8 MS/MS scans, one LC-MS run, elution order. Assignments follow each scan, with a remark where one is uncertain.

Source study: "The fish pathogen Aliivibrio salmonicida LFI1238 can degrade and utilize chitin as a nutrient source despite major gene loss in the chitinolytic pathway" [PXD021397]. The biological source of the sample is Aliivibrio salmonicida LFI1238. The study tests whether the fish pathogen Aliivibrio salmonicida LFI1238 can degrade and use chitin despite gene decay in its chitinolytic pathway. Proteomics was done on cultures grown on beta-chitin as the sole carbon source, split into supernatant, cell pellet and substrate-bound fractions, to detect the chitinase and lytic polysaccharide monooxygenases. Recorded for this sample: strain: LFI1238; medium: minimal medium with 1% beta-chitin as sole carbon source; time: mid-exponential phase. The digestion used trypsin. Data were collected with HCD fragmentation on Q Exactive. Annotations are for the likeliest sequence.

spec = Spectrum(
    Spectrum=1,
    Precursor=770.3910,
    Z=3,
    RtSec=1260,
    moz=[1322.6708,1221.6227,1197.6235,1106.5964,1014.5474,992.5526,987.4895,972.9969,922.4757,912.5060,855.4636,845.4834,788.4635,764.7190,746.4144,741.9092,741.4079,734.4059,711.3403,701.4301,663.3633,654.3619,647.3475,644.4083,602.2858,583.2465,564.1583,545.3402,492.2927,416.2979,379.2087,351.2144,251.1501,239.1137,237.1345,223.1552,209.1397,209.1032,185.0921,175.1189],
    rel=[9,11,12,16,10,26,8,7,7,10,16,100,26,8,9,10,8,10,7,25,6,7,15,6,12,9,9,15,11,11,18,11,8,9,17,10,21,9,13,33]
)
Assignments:
175.1189: y1 +R
416.2979: y3 +LK
545.3402: y4 +E
644.4083: y5 +V
701.4301: y6 +G
788.4635: y7 +S
845.4834: y8 +G
992.5526: y9 +F
1106.5964: y10 +N
1221.6227: y11 +D
1322.6708: y12 +T
583.2465: b5
711.3403: b6 +K
987.4895: b8 +YL
602.2858: b10++ +TD
764.7190: parent-NH3+++
239.1137: internal TH
Possible peptides: {"[Carbamidomethyl]-ATTHDKYLTDNFGSGVELKR": "low, 60%", "ATTH[Carbamidomethyl]DKYLTDNFGSGVELKR": "very low, 10%"}
Neutral mass: 2308.151 Da

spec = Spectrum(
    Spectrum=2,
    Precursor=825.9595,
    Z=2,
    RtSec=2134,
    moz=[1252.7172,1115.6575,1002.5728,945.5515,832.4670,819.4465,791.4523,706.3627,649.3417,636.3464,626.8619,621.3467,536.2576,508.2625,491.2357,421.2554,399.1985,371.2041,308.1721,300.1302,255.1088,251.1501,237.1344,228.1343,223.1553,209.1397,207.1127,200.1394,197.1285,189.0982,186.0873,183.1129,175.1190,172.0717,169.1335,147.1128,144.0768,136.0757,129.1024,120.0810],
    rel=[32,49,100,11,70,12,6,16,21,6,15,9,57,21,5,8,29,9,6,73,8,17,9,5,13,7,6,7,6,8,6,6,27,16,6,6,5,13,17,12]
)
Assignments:
175.1190: y1 +R
636.3464: y5
832.4670: y7 +PV
945.5515: y8 +L
1002.5728: y9 +G
1115.6575: y10 +L
1252.7172: y11 +H
626.8619: y11++
172.0717: b2 +[Carbamidomethyl]-GG
300.1302: b3 +Q
399.1985: b4 +V
536.2576: b5 +H
649.3417: b6 +L
706.3627: b7 +G
819.4465: b8 +L
144.0768: a2
371.2041: a4
508.2625: a5
621.3467: a6
791.4523: a8
169.1335: internal PV-CO
186.0873: internal GQ
197.1285: internal PV
200.1394: internal QV-CO
209.1397: internal VH-CO
223.1553: internal HL-CO
228.1343: internal QV
237.1344: internal VH
251.1501: internal HL
308.1721: internal HLG
421.2554: internal HLGL
120.0810: immonium F
Possible peptides: {"[Carbamidomethyl]-GGQVHLGLPVFNTVR": "medium, 70%"}
Neutral mass: 1649.904 Da

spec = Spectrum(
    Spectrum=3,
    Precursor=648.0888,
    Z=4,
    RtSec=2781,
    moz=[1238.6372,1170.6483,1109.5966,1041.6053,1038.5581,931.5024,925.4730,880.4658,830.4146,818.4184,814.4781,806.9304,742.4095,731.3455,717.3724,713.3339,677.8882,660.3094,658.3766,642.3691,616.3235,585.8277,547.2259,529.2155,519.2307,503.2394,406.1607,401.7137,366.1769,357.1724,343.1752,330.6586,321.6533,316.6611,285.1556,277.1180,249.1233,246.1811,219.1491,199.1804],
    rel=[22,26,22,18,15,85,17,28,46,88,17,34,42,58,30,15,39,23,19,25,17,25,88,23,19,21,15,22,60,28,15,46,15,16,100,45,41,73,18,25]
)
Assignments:
246.1811: y2 +VK
658.3766: y6
814.4781: y7 +R
1041.6053: y9 +NI
1170.6483: y10 +E
585.8277: y10++
642.3691: y11++ +L
677.8882: y12++ +A
742.4095: y13++ +E
806.9304: y14++ +E
880.4658: y15++ +F
547.2259: b5
660.3094: b6 +L
330.6586: b6++
731.3455: b7 +A
366.1769: b7++
830.4146: b8 +V
529.2155: b5-H2O
321.6533: b6-H2O++
713.3339: b7-H2O
357.1724: b7-H2O++
519.2307: a5
249.1233: internal FE-CO
277.1180: internal FE
406.1607: internal FEE
Possible peptides: {"SGKDHLAVFEEALENIRPSVEVK and a sodium ion in place of a proton (+21.982 Da), position not fixed by the fragments": "fairly high, 90%"}
Taxon: Aliivibrio salmonicida
Neutral mass: 2588.326 Da

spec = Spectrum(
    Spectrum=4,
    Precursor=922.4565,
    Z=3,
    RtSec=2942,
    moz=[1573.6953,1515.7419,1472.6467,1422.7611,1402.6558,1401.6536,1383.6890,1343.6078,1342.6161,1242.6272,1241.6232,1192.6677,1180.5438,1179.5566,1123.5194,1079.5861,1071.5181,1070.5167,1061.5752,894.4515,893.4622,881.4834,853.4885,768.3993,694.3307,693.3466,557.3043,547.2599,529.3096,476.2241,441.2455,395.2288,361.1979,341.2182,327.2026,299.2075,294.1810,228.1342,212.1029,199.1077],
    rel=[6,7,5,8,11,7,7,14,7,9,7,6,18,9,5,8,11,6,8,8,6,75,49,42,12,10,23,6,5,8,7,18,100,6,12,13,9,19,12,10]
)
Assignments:
361.1979: y2 +WR
476.2241: y3 +N[Deamidated]
547.2599: y4 +A
694.3307: y5 +F
894.4515: y7 +TV
1123.5194: y9 +ND
1180.5438: y10 +G
1343.6078: y11 +Y
1472.6467: y12 +E
1573.6953: y13 +T
557.3043: b5
768.3993: b7 +PN
881.4834: b8 +I
441.2455: b8++
1079.5861: b10 +PT
1192.6677: b11 +L
1422.7611: b13 +TE
1061.5752: b10-H2O
529.3096: a5
853.4885: a8
199.1077: internal PT
212.1029: internal PN
228.1342: internal NI
Possible peptides: {"RLESAPNIPTLTEYGNDTVFAN[Deamidated]WR": "high, 99%"}
Modified residues: deamidation on N22
Taxon: Aliivibrio salmonicida
Neutral mass: 2764.348 Da

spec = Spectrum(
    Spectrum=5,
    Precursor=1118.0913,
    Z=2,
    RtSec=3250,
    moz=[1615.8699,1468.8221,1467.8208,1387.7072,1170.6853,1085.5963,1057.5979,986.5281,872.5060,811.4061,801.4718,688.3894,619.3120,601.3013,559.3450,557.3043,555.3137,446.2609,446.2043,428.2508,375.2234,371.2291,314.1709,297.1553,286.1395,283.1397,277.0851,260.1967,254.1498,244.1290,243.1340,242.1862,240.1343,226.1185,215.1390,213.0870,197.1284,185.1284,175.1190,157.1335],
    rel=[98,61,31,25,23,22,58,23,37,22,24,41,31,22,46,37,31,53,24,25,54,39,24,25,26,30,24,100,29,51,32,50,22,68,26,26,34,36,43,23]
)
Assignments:
260.1967: y2 +KL
375.2234: y3 +D
446.2609: y4 +A
559.3450: y5 +L
688.3894: y6 +E
801.4718: y7 +I
872.5060: y8 +A
1057.5979: y10 +GQ
1615.8699: y15
242.1862: b2 +LK
371.2291: b3 +E
619.3120: b5 +M[Oxidation]T
428.2508: y4-H2O
555.3137: b5-CH4SO
601.3013: b5-H2O
1085.5963: parent-CH4SO++
157.1335: internal AI-CO
185.1284: internal AI
215.1390: internal IE-CO
243.1340: internal IE
244.1290: internal DK
277.0851: internal EM[Oxidation]
283.1397: internal PAN
314.1709: internal AIE
446.2043: internal PANY
Possible peptides: {"LKEM[Oxidation]TPANYIGQAIELADKL with an M+1 precursor": "high, 99%"}
Modified residues: oxidation on M4
Taxon: Aliivibrio salmonicida
Neutral mass: 2234.168 Da (M+1 peak)

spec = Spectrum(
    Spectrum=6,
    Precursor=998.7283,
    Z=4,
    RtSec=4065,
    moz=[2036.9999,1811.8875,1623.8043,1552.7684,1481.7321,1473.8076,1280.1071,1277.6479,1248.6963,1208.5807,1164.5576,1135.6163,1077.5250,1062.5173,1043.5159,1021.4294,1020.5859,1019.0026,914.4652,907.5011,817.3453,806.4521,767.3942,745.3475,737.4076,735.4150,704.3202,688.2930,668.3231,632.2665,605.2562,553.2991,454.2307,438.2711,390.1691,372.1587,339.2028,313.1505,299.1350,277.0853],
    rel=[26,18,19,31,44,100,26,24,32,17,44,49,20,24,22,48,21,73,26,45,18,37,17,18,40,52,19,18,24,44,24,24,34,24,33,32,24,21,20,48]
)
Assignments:
438.2711: y3 +YKK
553.2991: y4 +D
668.3231: y5 +D
767.3942: y6 +V
914.4652: y7 +F
1077.5250: y8 +Y
1164.5576: y9 +S
1277.6479: y10 +L
1481.7321: y12 +GF
1552.7684: y13 +A
1623.8043: y14 +A
1811.8875: y16 +ST
2036.9999: y19 +PGA
1019.0026: y19++
1062.5173: y20++ +S
1280.1071: y25++
277.0853: b2 +EM[Oxidation]
390.1691: b3 +L
688.2930: b6 +PSN
1021.4294: b9 +FAD
372.1587: b3-H2O
299.1350: internal PSN
313.1505: internal SPGA
632.2665: internal PSNFAD
Possible peptides: {"EM[Oxidation]LPSNFADLANIGSGAYSPGASTAAGFLSYFVDDYKK with an M+1 precursor": "high, 98%"}
Modified residues: oxidation on M2
Taxon: Aliivibrio salmonicida
Neutral mass: 3990.884 Da (M+1 peak)

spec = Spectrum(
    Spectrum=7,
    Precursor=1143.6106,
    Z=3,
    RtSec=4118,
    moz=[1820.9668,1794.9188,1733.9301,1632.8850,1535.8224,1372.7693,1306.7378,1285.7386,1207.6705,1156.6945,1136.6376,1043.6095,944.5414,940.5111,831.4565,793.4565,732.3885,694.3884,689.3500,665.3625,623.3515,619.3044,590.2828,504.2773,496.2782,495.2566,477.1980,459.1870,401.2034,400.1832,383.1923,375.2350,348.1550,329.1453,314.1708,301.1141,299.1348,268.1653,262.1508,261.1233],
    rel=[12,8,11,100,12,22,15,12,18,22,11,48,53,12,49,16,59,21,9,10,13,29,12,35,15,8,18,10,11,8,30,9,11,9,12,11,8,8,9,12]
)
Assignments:
262.1508: y2 +SR
375.2350: y3 +L
504.2773: y4 +E
619.3044: y5 +D
732.3885: y6 +L
831.4565: y7 +V
944.5414: y8 +L
1043.6095: y9 +V
1156.6945: y10 +I
1285.7386: y11 +E
1372.7693: y12 +S
1632.8850: y14 +PY
1733.9301: y15 +T
1820.9668: y16 +S
314.1708: b3 +AEL
401.2034: b4 +S
940.5111: b9
1136.6376: b11 +PV
1207.6705: b12 +A
1306.7378: b13 +V
1794.9188: b19
383.1923: b4-H2O
496.2782: b5-H2O
261.1233: internal PY
268.1653: internal PVA
299.1348: internal PNS
301.1141: internal GGDA
329.1453: internal VGGD
348.1550: internal PYS
477.1980: internal PYSE
495.2566: internal PNSPV
590.2828: internal PYSEI
689.3500: internal PYSEIV
Possible peptides: {"AELSIKPNSPVAVGGDASTPYSEIVLVLDELSR with an M+2 precursor": "high, 99%"}
Modified residues: none
Taxon: Aliivibrio salmonicida
Neutral mass: 3427.810 Da (M+2 peak)

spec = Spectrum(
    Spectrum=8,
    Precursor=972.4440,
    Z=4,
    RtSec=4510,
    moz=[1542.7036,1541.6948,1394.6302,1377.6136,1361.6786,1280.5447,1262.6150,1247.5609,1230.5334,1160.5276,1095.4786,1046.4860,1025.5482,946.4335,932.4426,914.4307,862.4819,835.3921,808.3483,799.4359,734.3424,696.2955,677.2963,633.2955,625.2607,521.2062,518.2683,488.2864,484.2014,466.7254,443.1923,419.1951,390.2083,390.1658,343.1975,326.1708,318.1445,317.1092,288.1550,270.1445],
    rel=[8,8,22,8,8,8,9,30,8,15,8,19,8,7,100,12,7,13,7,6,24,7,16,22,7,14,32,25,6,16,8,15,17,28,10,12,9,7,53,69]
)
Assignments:
390.2083: y3 +TNR
518.2683: y4 +Q
633.2955: y5 +D
734.3424: y6 +T
835.3921: y7 +T
932.4426: y8 +P
466.7254: y8++
1046.4860: y9 +N
1160.5276: y10 +N
1247.5609: y11 +S
1394.6302: y12 +F
1541.6948: y13 +F
288.1550: b3 +SSL
419.1951: b4 +M
808.3483: b7 +PYE
1095.4786: b10 +MGV
914.4307: y8-H2O
1230.5334: y11-NH3
1377.6136: y12-NH3
270.1445: b3-H2O
390.1658: internal PYE
521.2062: internal MPYE
677.2963: internal PYEMGV
1542.7036: y13 M+1
Possible peptides: {"SSLMPYEMGVSSIN[Deamidated]SDLETLSTFFSNNPTTDQTNR with an M+2 precursor": "medium, 75%", "SSLMPYEMGVSSINSDLETLSTFFSNNPTTDQTNR with an M+3 precursor": "very low, 10%"}
Taxon: Aliivibrio salmonicida
Neutral mass: 3885.747 Da (M+2 peak)